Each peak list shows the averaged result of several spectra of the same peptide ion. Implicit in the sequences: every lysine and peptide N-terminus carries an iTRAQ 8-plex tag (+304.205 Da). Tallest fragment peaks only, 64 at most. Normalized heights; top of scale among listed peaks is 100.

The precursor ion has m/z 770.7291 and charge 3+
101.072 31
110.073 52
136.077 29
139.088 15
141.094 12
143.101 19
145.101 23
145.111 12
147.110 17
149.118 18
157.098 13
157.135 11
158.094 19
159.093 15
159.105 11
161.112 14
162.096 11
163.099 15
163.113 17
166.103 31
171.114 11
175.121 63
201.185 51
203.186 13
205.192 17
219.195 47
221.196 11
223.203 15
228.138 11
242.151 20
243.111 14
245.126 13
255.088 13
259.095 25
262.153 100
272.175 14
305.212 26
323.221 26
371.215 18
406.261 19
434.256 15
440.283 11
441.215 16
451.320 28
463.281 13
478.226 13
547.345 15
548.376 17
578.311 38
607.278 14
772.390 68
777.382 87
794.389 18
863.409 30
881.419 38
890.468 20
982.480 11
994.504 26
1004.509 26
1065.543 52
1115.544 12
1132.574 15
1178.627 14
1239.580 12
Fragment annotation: 101.072 Imm-Q | 158.094 y1-NH3 | 171.114 IG internal | 175.121 y1 | 228.138 NI internal | 242.151 LQ internal | 243.111 QN internal | 245.126 y2-NH3 | 262.153 y2 | 305.212 intact tag | 406.261 b1 | 463.281 b2 | 478.226 y4 | 578.311 b3 | 607.278 y5 | 777.382 y7 | 794.389 b5 | 863.409 b6-H2O | 881.419 b6 | 890.468 y8 | 994.504 b7 | 1004.509 y9 | 1065.543 b8 | 1115.544 y10-NH3 | 1132.574 y10 | 1178.627 b9
Top candidate: TGN[Deamidated]TDSLALQNIGLETDSR
Confidence: confident
Modifications: deamidation on N3; Formula: C88[13C]7H160N27[15N]O38; Theoretical neutral mass: 2309.1654 Da; Share of listed intensity explained: 49%; Backbone bonds with an ion: 15 of 18; Organism: Escherichia coli; Stretches of unproven order: T4-D5, G13-L14, T16-D17

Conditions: Taxon: Escherichia coli. The peptide ions were fragmented by HCD.